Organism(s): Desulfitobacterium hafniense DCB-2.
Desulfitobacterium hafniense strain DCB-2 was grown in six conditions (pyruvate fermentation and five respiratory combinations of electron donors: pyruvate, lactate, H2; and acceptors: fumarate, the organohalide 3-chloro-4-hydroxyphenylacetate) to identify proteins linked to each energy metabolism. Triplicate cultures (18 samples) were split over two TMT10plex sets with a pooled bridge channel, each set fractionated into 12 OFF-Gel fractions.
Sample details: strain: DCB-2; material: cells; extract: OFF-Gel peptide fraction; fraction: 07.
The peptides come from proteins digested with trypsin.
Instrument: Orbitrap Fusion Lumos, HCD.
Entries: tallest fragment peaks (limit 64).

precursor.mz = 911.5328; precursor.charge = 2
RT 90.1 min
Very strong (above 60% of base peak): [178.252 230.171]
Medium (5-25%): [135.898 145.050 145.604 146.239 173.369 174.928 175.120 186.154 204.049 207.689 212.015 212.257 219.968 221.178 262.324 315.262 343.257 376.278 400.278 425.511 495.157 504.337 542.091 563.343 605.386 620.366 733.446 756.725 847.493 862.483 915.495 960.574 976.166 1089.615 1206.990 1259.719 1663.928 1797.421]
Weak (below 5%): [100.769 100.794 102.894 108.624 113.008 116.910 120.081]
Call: [TMT6plex]-IGYGLNLEQTQK[TMT6plex] (confidence 0.99)
Elemental formula: C76[13C]8H138N18[15N]2O24 | Bond coverage: 11 of 11 | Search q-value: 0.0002 | Taxon: Desulfitobacterium hafniense | Order not fixed by the main ion series: none
Assigned peaks: 230.171 (cleaved tag), 376.278 (y1), 620.366 (b4), 315.262 (a1), 733.446 (b5), 1089.615 (b8), 847.493 (b6), 343.257 (b1), 400.278 (b2), 504.337 (y2), 1259.719 (y9), 862.483 (y5), 960.574 (b7), 605.386 (y3), 563.343 (b3)